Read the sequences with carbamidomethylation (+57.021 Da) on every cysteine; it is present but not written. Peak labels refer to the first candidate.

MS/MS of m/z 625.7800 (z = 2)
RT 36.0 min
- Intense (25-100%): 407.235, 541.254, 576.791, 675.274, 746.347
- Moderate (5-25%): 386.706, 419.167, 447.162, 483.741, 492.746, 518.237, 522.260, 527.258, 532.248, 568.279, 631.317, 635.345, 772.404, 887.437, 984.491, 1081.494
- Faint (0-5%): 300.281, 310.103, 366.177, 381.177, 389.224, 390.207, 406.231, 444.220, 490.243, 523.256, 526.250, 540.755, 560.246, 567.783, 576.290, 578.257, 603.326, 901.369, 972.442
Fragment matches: 407.235 -> y3, 522.260 -> y4, 635.345 -> y5, 772.404 -> y6, 386.706 -> y6++, 887.437 -> y7, 444.220 -> y7++, 984.491 -> y8, 492.746 -> y8++, 389.224 -> y3-H2O, 390.207 -> y3-NH3, 483.741 -> y8-H2O++, 527.258 -> y9-H3PO4++, 381.177 -> b4-H3PO4, 518.237 -> b5-H3PO4, 631.317 -> b6-H3PO4, 746.347 -> b7-H3PO4, 972.442 -> b9-H3PO4, 576.791 -> precursor-H3PO4++, 366.177 -> int DHL, 578.257 -> int PDHLD
Best hit: VS[+79.9663]PDHLDPER[+6.0201]
Probability correct: 99%
Chemical formula: C43[13C]6H78N15O21P; Monoisotopic mass: 1249.5436 Da; Precursor error: +1.5 ppm; Intensity explained: 63%; Bonds covered: 6 of 9; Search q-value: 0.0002; Protein's organism: Homo sapiens; Residues whose order the peaks leave open: V1-S2, P8-R10

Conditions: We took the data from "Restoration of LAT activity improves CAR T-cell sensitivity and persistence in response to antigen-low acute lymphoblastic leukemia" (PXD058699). The sample was obtained from Homo sapiens. Conditions of this sample: strain: Jurkat (CD22BBz CAR clone) co-incubated with NALM6; material: cells; time: 15 min co-incubation; extract: phosphopeptides (TiO2 and Fe-NTA enrichment); fraction: high pH fraction 5. Enzymatic digestion was performed using trypsin. Fragment spectra were generated by HCD and measured on Q Exactive HF-X.